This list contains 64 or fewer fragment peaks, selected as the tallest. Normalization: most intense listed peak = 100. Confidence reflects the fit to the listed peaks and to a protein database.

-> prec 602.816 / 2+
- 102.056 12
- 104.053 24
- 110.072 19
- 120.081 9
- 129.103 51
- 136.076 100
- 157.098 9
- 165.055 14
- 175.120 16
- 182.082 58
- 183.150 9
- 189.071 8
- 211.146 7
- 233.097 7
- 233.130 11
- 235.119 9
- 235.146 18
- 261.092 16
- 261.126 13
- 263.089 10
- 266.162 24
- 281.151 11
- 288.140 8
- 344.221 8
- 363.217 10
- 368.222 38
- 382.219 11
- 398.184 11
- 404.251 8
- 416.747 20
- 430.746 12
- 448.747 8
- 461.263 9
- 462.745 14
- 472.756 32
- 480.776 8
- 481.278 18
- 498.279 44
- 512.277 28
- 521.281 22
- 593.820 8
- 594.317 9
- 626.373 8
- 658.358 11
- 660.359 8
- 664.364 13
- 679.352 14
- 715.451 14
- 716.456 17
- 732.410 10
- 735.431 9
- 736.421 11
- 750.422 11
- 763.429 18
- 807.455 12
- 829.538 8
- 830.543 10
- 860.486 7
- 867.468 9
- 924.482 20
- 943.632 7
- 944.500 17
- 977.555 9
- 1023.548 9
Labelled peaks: 182.082 = y1 +Y, 281.151 = y2 +V, 679.352 = y6, 807.455 = y7 +K, 944.500 = y8 +H, 472.756 = y8²⁺, 521.281 = y9²⁺ +P, 261.126 = b2 +YP, 398.184 = b3 +H, 736.421 = b6 +KPI, 867.468 = b7 +M, 924.482 = b8 +G, 462.745 = b8²⁺, 1023.548 = b9 +V, 512.277 = b9²⁺, 233.130 = a2, 129.103 = GV-CO internal, 157.098 = GV internal, 183.150 = PI-CO internal, 189.071 = MG internal, 211.146 = PI internal, 235.119 = PH internal, 266.162 = HK internal, 288.140 = MGV internal, 363.217 = PHK internal, 498.279 = PIMGV internal, 104.053 = imm(M), 110.072 = imm(H), 136.076 = imm(Y)
Best hit: YPHKPIMGVY
Match confidence: 0.99
Other possibilities: none
Modifications: none | Theoretical neutral mass: 1203.6111 Da | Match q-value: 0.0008 | Protein match: Acetyltransferase (SAMN02745219_01243, A0A1M6ELP2) | Residues: 374-383

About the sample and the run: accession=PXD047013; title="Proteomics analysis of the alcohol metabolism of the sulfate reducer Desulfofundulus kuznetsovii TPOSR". Sample source (organism): Desulfofundulus sp. TPOSR. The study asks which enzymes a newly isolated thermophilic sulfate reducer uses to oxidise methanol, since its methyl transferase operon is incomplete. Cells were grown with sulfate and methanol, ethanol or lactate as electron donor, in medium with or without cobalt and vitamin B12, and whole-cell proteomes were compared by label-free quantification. Digestion: trypsin. Setup: Orbitrap Exploris 480, HCD.